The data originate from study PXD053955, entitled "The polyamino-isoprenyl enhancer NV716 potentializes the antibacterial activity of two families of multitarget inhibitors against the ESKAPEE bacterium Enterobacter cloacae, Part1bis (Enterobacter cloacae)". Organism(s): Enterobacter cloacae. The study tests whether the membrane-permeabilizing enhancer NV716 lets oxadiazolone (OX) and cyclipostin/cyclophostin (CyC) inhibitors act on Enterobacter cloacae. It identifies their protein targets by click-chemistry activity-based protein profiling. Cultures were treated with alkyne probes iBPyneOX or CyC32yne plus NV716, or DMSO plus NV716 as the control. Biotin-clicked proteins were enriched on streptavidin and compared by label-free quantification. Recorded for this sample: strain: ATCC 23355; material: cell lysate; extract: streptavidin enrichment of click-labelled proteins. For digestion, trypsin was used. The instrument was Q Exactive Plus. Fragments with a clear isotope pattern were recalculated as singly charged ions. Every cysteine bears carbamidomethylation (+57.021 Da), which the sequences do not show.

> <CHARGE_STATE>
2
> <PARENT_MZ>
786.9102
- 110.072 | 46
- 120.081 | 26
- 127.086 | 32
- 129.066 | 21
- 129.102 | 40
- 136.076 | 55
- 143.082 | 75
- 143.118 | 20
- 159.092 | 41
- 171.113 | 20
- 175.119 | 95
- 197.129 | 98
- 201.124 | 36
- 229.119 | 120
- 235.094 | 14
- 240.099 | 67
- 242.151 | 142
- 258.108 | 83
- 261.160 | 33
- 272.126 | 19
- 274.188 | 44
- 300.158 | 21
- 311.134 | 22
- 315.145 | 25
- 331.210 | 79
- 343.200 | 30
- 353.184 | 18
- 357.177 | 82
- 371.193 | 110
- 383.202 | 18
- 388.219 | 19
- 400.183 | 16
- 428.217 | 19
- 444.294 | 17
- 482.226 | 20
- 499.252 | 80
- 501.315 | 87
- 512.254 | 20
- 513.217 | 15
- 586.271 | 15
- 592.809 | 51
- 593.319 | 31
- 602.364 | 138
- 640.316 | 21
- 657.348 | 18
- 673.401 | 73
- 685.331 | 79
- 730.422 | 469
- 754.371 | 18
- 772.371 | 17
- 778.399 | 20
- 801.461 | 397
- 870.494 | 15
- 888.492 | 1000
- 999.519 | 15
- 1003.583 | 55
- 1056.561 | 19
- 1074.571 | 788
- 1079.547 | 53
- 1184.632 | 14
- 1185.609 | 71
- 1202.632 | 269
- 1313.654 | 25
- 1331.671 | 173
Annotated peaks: y1 +R at 175.119, y2 +V at 274.188, y3 +G at 331.210, y4 +L at 444.294, y5 +G at 501.315, y6 +T at 602.364, y7 +A at 673.401, y8 +G at 730.422, y9 +A at 801.461, y10 +S at 888.492, y11 +W at 1074.571, y12 +Q at 1202.632, y13 +E at 1331.671, b2 +AA at 143.082, b3 +V at 242.151, b4 +E at 371.193, b5 +Q at 499.252, b6 +W at 685.331, b7 +S at 772.371, y11-H2O at 1056.561, y12-NH3 at 1185.609, y12-H2O²⁺ at 592.809, y13-H2O at 1313.654, b4-H2O at 353.184, b5-NH3 at 482.226, a4 at 343.200, precursor-NH3²⁺ at 778.399, internal-AG at 129.066, internal-AV-CO at 143.118, internal-AV at 171.113, internal-VE-CO at 201.124, internal-VE at 229.119, internal-EQ-H2O at 240.099, internal-EQ at 258.108, internal-AVE at 300.158, internal-QW at 315.145, internal-VEQ at 357.177, internal-AVEQ at 428.217, immonium W at 159.092
Match: AAVEQWSAGATGLGVR [0.99]
Mods: none
Chemical formula: C68H109N21O22
Intensity explained: 87%
Backbone bonds with an ion: 14 of 15
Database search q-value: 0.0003
Species: Enterobacter cloacae
Precursor neutral mass: 1571.806 Da